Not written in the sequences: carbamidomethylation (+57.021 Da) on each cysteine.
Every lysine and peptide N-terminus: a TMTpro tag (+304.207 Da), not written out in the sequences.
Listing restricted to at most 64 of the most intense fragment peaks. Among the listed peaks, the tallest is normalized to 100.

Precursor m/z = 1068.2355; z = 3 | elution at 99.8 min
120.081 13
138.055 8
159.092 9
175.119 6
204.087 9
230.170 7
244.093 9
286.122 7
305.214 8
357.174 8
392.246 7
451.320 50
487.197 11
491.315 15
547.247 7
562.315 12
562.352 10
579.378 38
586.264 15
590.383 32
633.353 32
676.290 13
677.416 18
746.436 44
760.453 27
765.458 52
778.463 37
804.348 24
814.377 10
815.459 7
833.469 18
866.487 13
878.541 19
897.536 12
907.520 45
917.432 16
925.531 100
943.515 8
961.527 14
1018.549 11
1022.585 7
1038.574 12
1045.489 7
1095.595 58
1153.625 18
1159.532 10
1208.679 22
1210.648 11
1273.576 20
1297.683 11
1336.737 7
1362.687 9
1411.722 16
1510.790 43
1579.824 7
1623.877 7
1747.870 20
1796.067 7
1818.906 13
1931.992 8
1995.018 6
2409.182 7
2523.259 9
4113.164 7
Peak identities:
- 120.081: F immonium
- 159.092: W immonium
- 244.093: DQ internal
- 286.122: PMG internal
- 305.214: whole tag
- 392.246: b1
- 451.320: y1
- 487.197: PMGSN internal
- 491.315: b2
- 562.352: y2-NH3
- 579.378: y2
- 586.264: PMGSNV internal
- 590.383: b3
- 677.416: b4
- 760.453: b5-H2O
- 765.458: y3
- 778.463: b5
- 878.541: y4
- 897.536: a6
- 907.520: b6-H2O
- 925.531: b6
- 1022.585: b7
- 1038.574: y5
- 1095.595: y6
- 1153.625: b8
- 1208.679: y7
- 1210.648: b9
- 1297.683: b10
- 1336.737: y8
- 1411.722: b11
- 1510.790: b12
- 1579.824: y10
- 1623.877: b13
- 1995.018: b16
Candidates, best first:
#1 SVVSTFPMGSNVLDQQLGCLWQK - 99%
Modified residues: only the fixed ones
Formula: C130[13C]14H230N32[15N]4O41S2
Monoisotopic mass: 3201.6812 Da
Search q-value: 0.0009
Protein: WD repeat-containing protein 1 (Wdr1, Q5RKI0)
Residues: 267-289
Species: Rattus norvegicus
Cleavage: one end was not made by the enzyme
Stretches of unproven order: D14-Q15

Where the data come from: Source organism: Rattus norvegicus. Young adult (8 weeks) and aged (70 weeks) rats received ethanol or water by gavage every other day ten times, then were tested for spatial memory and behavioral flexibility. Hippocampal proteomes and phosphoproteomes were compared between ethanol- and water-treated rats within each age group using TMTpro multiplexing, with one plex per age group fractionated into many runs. Peptides were generated by digestion with trypsin. Instrument | Q Exactive HF.